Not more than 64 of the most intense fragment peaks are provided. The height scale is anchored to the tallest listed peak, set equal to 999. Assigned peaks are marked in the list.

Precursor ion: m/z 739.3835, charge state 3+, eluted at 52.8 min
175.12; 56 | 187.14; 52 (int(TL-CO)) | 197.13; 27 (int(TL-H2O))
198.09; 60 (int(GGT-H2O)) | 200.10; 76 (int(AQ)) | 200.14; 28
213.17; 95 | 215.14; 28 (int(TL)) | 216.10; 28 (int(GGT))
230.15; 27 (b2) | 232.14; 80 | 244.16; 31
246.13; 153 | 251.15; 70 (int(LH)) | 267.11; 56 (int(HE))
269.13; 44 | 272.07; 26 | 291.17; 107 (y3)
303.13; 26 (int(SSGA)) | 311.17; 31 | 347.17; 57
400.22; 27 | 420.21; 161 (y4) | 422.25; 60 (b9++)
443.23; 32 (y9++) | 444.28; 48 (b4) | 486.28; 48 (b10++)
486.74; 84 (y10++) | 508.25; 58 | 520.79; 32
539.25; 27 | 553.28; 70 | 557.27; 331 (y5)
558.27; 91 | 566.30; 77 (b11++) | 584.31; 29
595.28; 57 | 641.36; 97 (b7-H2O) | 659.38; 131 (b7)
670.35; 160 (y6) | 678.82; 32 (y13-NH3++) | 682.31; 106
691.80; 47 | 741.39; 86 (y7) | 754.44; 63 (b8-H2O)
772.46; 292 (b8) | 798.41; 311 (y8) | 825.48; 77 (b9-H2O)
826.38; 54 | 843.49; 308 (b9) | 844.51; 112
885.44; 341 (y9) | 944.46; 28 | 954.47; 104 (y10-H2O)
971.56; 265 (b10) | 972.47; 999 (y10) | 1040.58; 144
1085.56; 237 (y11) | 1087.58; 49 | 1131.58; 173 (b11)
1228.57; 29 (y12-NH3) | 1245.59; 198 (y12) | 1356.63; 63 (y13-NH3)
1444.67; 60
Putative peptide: KTTLGGTLAQC(cam)ISSGALHEGSK, high, 99%
Error: +0.9 ppm | Cleavages seen: 15 of 21 | From protein: Arginine kinase (DPMN_045310, A0A9D4I1A3) | Position in protein: 90-111 | Organism: Dreissena polymorpha | Neutral mass: 2215.129 Da

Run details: Sample origin: Dreissena polymorpha. The protease here was trypsin. Instrument of acquisition: Q Exactive HF.